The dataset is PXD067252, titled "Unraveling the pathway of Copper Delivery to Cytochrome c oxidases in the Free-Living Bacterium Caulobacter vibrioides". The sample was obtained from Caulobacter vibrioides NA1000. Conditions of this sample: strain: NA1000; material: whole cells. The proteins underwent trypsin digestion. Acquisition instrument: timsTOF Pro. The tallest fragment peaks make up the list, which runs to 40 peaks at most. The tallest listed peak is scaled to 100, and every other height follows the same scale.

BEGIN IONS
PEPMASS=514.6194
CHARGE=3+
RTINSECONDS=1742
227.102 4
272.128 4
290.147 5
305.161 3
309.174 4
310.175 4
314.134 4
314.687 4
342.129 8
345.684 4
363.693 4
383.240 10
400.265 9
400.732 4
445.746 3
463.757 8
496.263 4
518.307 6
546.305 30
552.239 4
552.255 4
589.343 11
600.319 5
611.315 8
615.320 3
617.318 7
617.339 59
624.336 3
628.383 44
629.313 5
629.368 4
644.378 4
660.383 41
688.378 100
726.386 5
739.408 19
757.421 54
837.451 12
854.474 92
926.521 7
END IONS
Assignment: FRIEAAPEDIRPK
Match probability: 0.99
Chemical formula: C69H112N20O20; Calculated mass: 1540.8362 Da; Error: +0.1 ppm; Explained intensity: 84%; Cleavages seen: 6 of 12; Protein: histidine kinase (CCNA_01239, A0A0H3C621); Position in protein: 293-305; Protein's organism: Caulobacter vibrioides; Measured neutral mass: 1540.836 Da
Fragment annotation: 400.265 [y3]; 628.383 [y5]; 757.421 [y6]; 854.474 [y7]; 546.305 [b4]; 617.339 [b5]; 309.174 [b5 2+]; 688.378 [b6]; 383.240 [y3-NH3]; 739.408 [y6-H2O]; 837.451 [y7-NH3]; 600.319 [b5-NH3]; 518.307 [a4]; 589.343 [a5]; 660.383 [a6]; 227.102 [PE internal]; 342.129 [PED internal]; 611.315 [PEDIR internal]